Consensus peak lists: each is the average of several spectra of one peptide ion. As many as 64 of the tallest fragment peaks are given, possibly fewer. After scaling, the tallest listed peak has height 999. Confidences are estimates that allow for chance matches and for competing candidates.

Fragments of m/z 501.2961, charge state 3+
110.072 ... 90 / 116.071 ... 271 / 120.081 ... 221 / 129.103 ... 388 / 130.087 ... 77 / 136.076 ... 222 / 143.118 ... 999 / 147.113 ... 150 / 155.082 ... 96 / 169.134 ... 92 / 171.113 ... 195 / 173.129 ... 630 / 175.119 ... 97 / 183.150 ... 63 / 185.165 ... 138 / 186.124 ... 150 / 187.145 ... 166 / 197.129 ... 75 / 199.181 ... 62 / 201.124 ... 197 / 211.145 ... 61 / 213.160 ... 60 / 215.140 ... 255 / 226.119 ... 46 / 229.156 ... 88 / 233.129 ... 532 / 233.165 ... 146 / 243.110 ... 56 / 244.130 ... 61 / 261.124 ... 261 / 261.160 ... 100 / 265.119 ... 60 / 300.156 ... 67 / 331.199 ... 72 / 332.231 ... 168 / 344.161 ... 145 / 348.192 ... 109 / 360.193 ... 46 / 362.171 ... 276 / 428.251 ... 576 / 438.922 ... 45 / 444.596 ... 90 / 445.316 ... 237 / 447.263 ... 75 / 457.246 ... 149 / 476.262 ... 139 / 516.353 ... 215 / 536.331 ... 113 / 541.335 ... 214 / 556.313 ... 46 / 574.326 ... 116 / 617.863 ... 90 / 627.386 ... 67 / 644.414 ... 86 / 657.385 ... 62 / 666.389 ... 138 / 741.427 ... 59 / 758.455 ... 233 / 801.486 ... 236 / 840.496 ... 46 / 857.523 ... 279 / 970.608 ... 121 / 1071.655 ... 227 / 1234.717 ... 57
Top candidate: GLPYTIVNQALGKK, probability 99%
PTMs: none
Calculated monoisotopic mass: 1500.8664 Da
Ion assignments: a2 = 143.118, TIVN internal = 428.251, y1-H2O = 129.103, y8 = 857.523, PYT internal = 362.171, y4 = 445.316, y7 = 758.455, y10 = 1071.655, Imm-Y = 136.076, y5 = 516.353, b2 = 171.113, y3 = 332.231, y1 = 147.113, PYT-H2O internal = 344.161, y12++ = 666.389, y9 = 970.608, PYTIV internal = 574.326, y10++ = 536.331, y12+++ = 444.596, y11++ = 617.863, y6 = 644.414, y1-NH3 = 130.087, y6-NH3 = 627.386, y12-H2O++ = 657.385, y7-NH3 = 741.427, y11 = 1234.717, y8-NH3 = 840.496

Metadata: Biological source: Escherichia coli. Fragmentation used: HCD.